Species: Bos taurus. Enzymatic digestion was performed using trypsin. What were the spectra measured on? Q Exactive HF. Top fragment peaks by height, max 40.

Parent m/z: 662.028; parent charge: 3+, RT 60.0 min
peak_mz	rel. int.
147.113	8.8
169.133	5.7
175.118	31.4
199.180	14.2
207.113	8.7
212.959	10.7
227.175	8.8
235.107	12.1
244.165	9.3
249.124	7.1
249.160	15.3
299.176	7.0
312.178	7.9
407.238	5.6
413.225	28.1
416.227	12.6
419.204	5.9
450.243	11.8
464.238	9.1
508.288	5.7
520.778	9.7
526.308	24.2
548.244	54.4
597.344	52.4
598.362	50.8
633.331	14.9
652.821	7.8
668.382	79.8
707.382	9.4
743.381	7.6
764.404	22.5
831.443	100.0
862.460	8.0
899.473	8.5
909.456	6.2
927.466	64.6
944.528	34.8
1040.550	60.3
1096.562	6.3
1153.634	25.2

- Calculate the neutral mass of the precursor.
  From (m/z − 1.00728) × 3 we get 1983.062 Da.

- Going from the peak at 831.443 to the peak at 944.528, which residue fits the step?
  The separation is 113.085, consistent with leucine or isoleucine (L/I) at residue mass 113.084.

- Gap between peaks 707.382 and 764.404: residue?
  The residue matching the gap of 57.022 is glycine (G), residue mass 57.021.

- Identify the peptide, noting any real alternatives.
  GLVHTQAGYLLYAALTHR [99%]

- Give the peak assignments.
  175.12 (y1) | 312.18 (y2) | 413.23 (y3) | 207.11 (y3^2) | 526.31 (y4) | 597.34 (y5) | 299.18 (y5^2) | 668.38 (y6) | 831.44 (y7) | 416.23 (y7^2) | 944.53 (y8) | 407.24 (b4) | 508.29 (b5) | 707.38 (b7) | 764.40 (b8) | 927.47 (b9) | 464.24 (b9^2) | 1040.55 (b10) | 520.78 (b10^2) | 1153.63 (b11) | 909.46 (b9-H2O) | 899.47 (a9) | 199.18 (internal LL-CO) | 227.18 (internal LL) | 235.11 (internal YA)

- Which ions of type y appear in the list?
  y1, y2, y3, y4, y5, y6, y7 and y8.

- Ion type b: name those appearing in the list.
  b4, b5, b7, b8, b9, b10 and b11.